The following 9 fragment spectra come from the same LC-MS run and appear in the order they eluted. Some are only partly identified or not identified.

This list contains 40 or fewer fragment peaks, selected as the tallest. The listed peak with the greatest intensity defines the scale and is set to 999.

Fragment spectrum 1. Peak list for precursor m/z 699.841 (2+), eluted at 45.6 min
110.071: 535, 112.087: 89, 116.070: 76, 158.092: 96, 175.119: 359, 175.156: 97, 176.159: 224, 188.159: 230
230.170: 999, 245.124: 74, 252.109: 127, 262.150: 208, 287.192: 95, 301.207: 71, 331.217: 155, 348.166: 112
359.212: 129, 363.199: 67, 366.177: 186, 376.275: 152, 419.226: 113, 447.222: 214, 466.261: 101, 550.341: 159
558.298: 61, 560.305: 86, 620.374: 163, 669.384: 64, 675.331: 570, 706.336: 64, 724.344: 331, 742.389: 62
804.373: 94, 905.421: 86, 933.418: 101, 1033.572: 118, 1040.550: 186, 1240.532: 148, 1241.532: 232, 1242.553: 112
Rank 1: no peptide assigned

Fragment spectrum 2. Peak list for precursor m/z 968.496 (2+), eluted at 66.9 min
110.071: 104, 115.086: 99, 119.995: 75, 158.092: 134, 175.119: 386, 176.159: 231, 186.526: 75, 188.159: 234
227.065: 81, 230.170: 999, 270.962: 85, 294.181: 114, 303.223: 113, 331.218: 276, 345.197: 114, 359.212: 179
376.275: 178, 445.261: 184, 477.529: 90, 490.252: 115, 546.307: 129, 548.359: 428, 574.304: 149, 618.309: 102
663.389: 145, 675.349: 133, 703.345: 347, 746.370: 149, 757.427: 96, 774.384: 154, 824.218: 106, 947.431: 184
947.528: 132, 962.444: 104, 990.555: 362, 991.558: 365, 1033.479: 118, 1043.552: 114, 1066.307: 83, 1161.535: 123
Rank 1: no peptide assigned

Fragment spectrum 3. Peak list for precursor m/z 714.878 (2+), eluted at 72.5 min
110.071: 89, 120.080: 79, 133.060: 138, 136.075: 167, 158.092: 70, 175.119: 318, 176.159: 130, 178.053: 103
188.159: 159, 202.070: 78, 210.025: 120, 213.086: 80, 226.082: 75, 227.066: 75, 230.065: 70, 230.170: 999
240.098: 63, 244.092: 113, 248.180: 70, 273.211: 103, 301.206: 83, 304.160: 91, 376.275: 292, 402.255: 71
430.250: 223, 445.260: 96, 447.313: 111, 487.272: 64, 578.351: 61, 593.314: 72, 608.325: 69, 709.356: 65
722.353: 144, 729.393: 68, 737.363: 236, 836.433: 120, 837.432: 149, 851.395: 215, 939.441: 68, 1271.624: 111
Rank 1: unidentified

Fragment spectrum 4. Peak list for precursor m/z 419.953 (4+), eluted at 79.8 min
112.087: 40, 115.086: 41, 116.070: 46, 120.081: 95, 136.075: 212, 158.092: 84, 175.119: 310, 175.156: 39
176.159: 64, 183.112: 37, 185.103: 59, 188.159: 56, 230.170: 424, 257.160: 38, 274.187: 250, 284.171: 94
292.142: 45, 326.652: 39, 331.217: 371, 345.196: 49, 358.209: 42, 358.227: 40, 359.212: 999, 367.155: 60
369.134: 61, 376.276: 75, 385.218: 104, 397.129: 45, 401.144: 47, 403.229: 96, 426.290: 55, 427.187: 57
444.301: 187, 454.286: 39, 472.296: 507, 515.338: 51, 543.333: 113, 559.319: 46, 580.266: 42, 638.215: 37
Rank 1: no reliable match

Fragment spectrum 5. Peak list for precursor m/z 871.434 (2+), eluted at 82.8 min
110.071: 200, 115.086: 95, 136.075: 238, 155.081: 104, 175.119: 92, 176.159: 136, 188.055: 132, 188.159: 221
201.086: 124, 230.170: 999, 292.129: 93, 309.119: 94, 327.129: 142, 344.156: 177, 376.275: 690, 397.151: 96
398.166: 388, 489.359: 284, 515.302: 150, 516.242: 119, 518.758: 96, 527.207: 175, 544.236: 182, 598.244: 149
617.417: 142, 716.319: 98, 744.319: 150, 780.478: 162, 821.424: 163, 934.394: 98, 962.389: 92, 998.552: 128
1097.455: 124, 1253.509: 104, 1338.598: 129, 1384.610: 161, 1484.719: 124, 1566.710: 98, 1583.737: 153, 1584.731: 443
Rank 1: no confident match

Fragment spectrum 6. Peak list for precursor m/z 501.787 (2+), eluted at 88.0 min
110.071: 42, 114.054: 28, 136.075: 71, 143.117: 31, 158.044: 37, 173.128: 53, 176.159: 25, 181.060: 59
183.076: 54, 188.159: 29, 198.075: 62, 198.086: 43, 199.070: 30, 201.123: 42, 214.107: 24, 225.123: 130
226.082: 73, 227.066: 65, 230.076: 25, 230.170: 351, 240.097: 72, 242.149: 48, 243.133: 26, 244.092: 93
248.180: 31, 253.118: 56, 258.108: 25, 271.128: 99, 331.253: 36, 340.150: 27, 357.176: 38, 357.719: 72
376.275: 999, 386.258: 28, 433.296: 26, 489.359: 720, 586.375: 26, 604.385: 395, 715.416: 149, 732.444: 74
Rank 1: not identified

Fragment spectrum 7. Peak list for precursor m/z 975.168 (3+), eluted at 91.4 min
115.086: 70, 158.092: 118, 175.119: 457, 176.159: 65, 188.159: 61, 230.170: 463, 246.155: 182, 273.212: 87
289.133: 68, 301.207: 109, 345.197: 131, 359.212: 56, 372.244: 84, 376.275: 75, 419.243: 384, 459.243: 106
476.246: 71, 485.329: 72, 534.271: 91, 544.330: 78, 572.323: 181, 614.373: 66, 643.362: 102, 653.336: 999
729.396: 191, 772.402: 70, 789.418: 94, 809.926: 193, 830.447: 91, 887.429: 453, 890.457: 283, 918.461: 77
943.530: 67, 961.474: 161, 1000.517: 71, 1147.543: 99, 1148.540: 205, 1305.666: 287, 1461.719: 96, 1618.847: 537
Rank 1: unidentified

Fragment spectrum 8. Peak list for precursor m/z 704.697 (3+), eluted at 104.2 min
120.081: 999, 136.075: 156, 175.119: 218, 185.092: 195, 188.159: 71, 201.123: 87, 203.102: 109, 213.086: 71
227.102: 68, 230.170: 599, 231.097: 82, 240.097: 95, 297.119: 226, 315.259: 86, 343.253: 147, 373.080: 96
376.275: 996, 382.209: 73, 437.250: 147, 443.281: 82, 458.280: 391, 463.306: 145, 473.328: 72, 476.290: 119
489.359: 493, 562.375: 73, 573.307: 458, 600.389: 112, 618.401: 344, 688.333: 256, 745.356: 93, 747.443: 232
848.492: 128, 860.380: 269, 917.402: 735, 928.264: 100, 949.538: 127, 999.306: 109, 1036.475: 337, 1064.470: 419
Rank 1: no confident match

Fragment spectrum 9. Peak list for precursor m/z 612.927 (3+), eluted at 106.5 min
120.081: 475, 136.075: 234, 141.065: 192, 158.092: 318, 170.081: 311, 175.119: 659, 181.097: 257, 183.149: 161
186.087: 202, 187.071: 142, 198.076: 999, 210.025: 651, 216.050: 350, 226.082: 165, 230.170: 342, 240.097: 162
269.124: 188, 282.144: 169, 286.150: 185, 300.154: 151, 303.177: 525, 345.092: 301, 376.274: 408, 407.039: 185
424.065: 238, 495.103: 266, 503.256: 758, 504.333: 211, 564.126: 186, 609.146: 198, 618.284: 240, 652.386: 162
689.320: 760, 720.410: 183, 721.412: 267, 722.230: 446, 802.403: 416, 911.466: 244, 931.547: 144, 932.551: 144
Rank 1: no reliable match

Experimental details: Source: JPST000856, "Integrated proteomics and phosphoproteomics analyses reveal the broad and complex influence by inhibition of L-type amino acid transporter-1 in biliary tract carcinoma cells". organism=Homo sapiens. Peptides were produced with trypsin as the protease. Acquired on Q Exactive.